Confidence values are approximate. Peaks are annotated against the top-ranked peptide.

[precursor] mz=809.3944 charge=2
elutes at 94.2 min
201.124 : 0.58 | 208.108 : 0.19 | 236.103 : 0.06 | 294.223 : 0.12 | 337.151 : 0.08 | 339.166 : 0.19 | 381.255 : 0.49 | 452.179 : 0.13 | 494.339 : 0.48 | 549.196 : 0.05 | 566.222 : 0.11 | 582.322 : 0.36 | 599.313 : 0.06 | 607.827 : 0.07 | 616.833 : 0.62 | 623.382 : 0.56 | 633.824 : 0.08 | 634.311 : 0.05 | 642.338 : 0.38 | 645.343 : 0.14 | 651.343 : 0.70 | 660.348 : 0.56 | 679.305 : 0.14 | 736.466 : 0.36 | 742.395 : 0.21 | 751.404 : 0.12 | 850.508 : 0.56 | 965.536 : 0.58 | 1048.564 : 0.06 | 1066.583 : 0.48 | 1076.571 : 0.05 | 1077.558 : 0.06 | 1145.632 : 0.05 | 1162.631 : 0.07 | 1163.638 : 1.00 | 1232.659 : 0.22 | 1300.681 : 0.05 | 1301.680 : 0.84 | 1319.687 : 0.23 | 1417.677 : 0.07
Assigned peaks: 201.124: b2; 294.223: y2; 381.255: y3; 494.339: y4; 582.322: y10++; 616.833: y11-H3PO4++; 623.382: y5; 660.348: y12-H3PO4++; 736.466: y6; 850.508: y7; 965.536: y8; 1048.564: y9-H2O; 1066.583: y9; 1145.632: y10-H2O; 1163.638: y10; 1232.659: y11-H3PO4; 1319.687: y12-H3PO4; 1417.677: y12
Proposed peptide: SLSS(+79.97)PTDNLELSLR(+6.02)
Certainty: 99%
Modifications: phosphorylation on S4 and a heavy SILAC label on R14 | Molecular formula: C58[13C]6H111N18O28P | Calculated monoisotopic mass: 1616.7754 Da | Precursor mass error: -0.7 ppm | Explained intensity: 66% | Backbone bonds with an ion: 10 of 13 | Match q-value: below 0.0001 | From protein: ARF GTPase-activating protein GIT1 (GIT1, Q9Y2X7) | Residues: 359-372 | Neutral mass: 1616.774 Da

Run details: The sample was obtained from Homo sapiens. Recorded for this sample: strain: Jurkat (CD22BBz CAR clone) co-incubated with NALM6; material: cells; time: 15 min co-incubation; extract: phosphopeptides (TiO2 and Fe-NTA enrichment); fraction: high pH fraction 5. The peptides result from digestion with trypsin. Acquisition: HCD on Q Exactive HF-X.